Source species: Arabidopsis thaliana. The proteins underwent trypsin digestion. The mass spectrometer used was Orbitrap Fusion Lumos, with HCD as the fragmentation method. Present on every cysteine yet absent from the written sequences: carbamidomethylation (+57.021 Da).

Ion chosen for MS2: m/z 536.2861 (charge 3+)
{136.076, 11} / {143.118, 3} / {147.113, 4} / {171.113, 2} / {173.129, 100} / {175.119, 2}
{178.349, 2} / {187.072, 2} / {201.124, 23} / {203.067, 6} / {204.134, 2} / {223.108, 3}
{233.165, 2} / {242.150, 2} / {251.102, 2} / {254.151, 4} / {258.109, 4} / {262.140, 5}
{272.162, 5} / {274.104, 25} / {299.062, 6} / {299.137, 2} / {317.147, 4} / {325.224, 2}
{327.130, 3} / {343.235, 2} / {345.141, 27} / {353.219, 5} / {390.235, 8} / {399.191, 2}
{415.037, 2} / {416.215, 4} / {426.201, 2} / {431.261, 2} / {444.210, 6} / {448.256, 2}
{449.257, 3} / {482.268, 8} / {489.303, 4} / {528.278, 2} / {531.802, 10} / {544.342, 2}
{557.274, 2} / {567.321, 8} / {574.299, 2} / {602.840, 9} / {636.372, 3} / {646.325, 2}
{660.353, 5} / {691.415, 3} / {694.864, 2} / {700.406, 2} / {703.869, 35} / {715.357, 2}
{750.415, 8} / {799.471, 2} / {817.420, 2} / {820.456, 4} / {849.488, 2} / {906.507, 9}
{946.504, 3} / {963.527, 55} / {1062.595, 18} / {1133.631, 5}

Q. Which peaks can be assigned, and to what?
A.
| m/z | ion |
|---|---|
| 143.118 | int(AV-CO) |
| 147.113 | y1 |
| 171.113 | int(AV) |
| 173.129 | a2 |
| 187.072 | int(DA) |
| 201.124 | b2 |
| 203.067 | int(SD) |
| 242.150 | int(AAV) |
| 258.109 | int(DAA) |
| 262.140 | y2 |
| 274.104 | int(SDA) |
| 345.141 | int(SDAA) |
| 390.235 | y3 |
| 482.268 | y9^2 |
| 489.303 | y4 |
| 531.802 | y10^2 |
| 567.321 | y11^2 |
| 602.840 | y12^2 |
| 636.372 | y5 |
| 660.353 | y13^2 |
| 694.864 | y14-H2O^2 |
| 703.869 | y14^2 |
| 750.415 | y6 |
| 849.488 | y7 |
| 906.507 | y8 |
| 946.504 | y9-NH3 |
| 963.527 | y9 |
| 1062.595 | y10 |
| 1133.631 | y11 |

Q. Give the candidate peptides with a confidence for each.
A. SISDAAVGGVNFVKDK
P(correct): 0.99
Further peaks fit a co-eluting peptide: YSEFLNAVK (2+), giving b2 251.102, y4 431.261, y5 544.342, y6 691.415, y7 820.456